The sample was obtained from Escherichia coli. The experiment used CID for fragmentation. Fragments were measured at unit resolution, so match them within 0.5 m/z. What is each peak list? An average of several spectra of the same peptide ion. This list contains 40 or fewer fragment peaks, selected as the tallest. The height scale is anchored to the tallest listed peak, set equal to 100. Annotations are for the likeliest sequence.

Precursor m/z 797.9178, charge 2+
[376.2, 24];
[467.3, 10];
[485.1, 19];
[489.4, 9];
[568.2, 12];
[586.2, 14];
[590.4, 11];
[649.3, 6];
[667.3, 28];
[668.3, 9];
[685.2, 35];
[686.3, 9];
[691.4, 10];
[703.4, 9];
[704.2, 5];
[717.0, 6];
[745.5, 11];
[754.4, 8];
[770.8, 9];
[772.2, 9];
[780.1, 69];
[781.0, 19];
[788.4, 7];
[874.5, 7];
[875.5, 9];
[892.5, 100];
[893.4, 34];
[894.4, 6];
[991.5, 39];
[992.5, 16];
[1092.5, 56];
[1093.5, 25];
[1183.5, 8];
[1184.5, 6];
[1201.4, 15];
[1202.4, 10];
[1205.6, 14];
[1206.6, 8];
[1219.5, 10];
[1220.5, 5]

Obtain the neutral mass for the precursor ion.
Result 1593.821 Da; calc: (m/z − 1.00728) × 2.

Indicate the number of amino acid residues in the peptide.
It contains 16 residues.

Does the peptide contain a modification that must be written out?
None to report.

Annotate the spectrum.
376.2 (y3 +TQK) | 489.4 (y4 +L) | 590.4 (y5 +T) | 691.4 (y6 +T) | 892.5 (y8 +SN) | 991.5 (y9 +V) | 1092.5 (y10 +T) | 1205.6 (y11 +L) | 754.4 (y15++) | 703.4 (b8) | 1219.5 (b13) | 788.4 (y7-NH3) | 874.5 (y8-H2O) | 875.5 (y8-NH3) | 717.0 (y14-H2O++) | 745.5 (y15-H2O++) | 485.1 (b6-H2O) | 586.2 (b7-H2O) | 685.2 (b8-H2O) | 686.3 (b8-H2O isotope) | 893.4 (y8 isotope) | 992.5 (y9 isotope) | 1093.5 (y10 isotope) | 1206.6 (y11 isotope) | 1220.5 (b13 isotope)

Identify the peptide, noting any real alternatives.
SGSGTLTVSNTTLTQK 0.99

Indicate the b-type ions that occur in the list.
b8 and b13.

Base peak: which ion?
The annotation at m/z 892.5 is y8, which stands for the last 8 residues (SNTTLTQK), charge 1+.

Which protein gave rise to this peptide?
Antigen 43 (flu, P39180), residues 495 to 510.

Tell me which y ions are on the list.
y3, y4, y5, y6, y8, y9, y10, y11 and y15.